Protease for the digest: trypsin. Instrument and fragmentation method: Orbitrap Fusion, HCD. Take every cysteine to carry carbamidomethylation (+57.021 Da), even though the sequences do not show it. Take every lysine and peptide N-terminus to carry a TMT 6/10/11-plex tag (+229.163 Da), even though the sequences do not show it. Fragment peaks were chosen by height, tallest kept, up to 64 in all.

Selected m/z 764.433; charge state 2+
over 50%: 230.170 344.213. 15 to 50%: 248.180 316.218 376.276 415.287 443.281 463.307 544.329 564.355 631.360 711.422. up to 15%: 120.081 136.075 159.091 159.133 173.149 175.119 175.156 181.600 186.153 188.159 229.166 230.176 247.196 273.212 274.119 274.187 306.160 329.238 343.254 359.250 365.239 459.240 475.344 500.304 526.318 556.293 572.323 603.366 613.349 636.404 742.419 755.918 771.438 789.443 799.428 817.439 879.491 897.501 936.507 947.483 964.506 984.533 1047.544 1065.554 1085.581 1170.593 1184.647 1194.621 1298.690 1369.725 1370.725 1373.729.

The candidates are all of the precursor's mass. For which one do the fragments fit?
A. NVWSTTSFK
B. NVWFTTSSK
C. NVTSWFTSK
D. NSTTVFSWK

C; NVTSWFTSK. b and y ions matched to peaks: 7 for A, 7 for B, 15 for C and 4 for D.

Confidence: high
Annotation: {"120.08": "immonium F", "159.09": "immonium W", "230.17": "intact tag", "274.12": "int SW", "316.22": "a1", "344.21": "b1", "359.25": "y1-NH3", "376.28": "y1", "415.29": "a2", "443.28": "b2", "463.31": "y2", "526.32": "b3-H2O", "544.33": "b3", "564.36": "y3", "603.37": "a4", "613.35": "b4-H2O", "631.36": "b4", "711.42": "y4", "755.92": "precursor-NH3++", "789.44": "a5", "799.43": "b5-H2O", "817.44": "b5", "879.49": "y5-H2O", "897.50": "y5", "936.51": "a6", "947.48": "b6-NH3", "964.51": "b6", "984.53": "y6", "1047.54": "b7-H2O", "1065.55": "b7", "1085.58": "y7", "1184.65": "y8"}